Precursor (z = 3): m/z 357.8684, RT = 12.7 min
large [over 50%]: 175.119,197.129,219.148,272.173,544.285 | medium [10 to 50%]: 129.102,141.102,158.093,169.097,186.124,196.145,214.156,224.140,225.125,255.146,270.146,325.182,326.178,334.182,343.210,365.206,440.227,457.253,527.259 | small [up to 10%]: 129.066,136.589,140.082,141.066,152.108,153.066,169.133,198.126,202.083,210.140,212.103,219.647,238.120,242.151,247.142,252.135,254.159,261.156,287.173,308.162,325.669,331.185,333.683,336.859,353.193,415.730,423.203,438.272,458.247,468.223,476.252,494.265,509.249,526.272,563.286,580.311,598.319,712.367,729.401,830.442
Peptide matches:
1. QLTK(cam)SNAPR [90%]
Modifications: carbamidomethylation on K4 | Formula: C44H78N16O15 | Precursor error: +0.1 ppm | Backbone bonds with an ion: 7 of 8 | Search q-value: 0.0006 | Measured neutral mass: 1070.583 Da
Matched peaks:
  544.285 y5
  272.173 y2
  175.119 y1
  141.102 int. AP-CO
  255.146 y2-NH3
  343.210 y3
  457.253 y4
  527.259 y5-NH3
  169.097 int. AP
  224.140 b2-H2O
  440.227 y4-NH3
  214.156 a2
  225.125 b2-NH3
  365.206 y6++
  158.093 y1-NH3
  526.272 y5-H2O
  415.730 y7++
  242.151 b2
  287.173 int. TK(cam)
  712.367 b6-NH3
  830.442 y7
  136.589 y2++
  598.319 b5-NH3
  202.083 int. SN

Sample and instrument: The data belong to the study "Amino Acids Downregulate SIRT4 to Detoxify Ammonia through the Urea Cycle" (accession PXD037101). Organism: Mus musculus. Sample details: material: liver; extract: carbamyl-lysine peptide immunoenrichment. Enzyme used for proteolysis: trypsin. These are HCD spectra acquired on Orbitrap Fusion Lumos.